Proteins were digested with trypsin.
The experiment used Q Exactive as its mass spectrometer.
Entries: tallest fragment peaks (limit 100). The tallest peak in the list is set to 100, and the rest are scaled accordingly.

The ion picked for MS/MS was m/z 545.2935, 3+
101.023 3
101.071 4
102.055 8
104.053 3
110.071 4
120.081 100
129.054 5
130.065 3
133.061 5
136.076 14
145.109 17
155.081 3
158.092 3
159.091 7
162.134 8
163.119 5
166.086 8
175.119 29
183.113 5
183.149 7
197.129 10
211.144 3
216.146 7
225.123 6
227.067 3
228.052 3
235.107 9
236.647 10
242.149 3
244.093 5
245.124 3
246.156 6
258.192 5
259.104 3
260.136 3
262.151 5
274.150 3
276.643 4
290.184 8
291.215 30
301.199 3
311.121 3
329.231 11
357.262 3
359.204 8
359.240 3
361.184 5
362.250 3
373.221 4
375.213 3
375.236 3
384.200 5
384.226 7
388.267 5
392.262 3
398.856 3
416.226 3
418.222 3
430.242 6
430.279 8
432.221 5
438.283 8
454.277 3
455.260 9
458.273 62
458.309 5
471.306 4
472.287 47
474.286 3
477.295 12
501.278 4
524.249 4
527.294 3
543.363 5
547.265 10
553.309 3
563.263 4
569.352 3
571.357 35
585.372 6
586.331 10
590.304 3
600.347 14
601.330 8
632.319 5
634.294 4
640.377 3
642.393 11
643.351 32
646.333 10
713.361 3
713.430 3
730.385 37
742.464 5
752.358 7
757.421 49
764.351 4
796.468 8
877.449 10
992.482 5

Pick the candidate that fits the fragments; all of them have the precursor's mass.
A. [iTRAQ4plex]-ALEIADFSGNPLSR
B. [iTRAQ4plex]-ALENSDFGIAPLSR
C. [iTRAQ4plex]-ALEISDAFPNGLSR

The answer is A, [iTRAQ4plex]-ALEIADFSGNPLSR. The b and y ion matches total 16 for A, 9 for B and 8 for C.

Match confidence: 0.99
Assignments:
175.119,y(1)
262.151,y(2)
375.236,y(3)
472.287,y(4)
236.647,y(4)++
586.331,y(5)
643.351,y(6)
730.385,y(7)
877.449,y(8)
992.482,y(9)
216.146,b(1)
329.231,b(2)
458.273,b(3)
571.357,b(4)
642.393,b(5)
757.421,b(6)
158.092,y(1)-NH3
245.124,y(2)-NH3
454.277,y(4)-H2O
455.260,y(4)-NH3
713.361,y(7)-NH3
430.279,a(3)
543.363,a(4)
183.149,int(PL-CO)
211.144,int(PL)
235.107,int(FS)
259.104,int(SGN)
102.055,imm. E
120.081,imm. F
145.109,cleaved tag